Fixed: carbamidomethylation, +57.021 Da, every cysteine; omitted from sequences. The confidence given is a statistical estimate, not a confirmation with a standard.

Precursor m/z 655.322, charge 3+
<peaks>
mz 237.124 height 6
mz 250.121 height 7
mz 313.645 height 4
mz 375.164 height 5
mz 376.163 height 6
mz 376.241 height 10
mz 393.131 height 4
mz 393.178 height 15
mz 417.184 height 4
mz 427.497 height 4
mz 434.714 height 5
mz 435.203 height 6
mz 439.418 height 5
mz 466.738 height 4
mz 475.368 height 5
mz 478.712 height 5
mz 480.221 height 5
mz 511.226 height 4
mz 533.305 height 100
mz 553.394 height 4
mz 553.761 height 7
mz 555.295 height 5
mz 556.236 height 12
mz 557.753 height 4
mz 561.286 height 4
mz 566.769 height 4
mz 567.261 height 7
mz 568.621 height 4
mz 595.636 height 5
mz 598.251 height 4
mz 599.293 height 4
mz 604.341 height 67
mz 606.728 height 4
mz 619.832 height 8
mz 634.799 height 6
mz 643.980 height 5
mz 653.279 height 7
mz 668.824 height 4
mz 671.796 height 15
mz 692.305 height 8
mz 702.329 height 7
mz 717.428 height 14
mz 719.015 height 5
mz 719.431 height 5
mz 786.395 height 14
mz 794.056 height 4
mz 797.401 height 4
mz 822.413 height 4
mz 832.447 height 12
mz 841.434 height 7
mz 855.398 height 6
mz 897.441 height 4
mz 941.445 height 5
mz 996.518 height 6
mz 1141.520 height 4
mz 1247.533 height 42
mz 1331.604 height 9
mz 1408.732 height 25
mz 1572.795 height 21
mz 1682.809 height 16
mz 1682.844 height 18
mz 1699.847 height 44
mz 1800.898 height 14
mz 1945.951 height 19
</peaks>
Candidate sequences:
#1 YTQYGNKNYDLAGTTVR	0.99
Chemical formula: C86H130N24O29; Cleavages seen: 9 of 16; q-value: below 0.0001; Protein: 25 kDa outer-membrane immunogenic protein (omp25, Q44664); Position in protein: 181-197; Organism: Brucella abortus; Order taken from the database: G5-K7, N8-Y9, G13-R17
Matched peaks: 237.124: a2, 375.164: b3-H2O, 393.178: b3, 533.305: y5, 556.236: b4, 557.753: b9-H2O²⁺, 604.341: y6, 671.796: b11-H2O²⁺, 717.428: y7, 786.395: y14²⁺, 832.447: y8, 841.434: y15-H2O²⁺, 855.398: b7, 1247.533: b10, 1408.732: y13, 1682.809: y15-NH3, 1699.847: y15, 1800.898: y16

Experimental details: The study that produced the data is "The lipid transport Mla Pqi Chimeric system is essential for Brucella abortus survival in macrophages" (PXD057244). Source organism: Brucella abortus. Conditions of this sample: material: cell lysate; extract: Strep-tag affinity pull-down of MpcA (MagStrep XT beads). Enzyme: trypsin. Spectra from timsTOF Pro.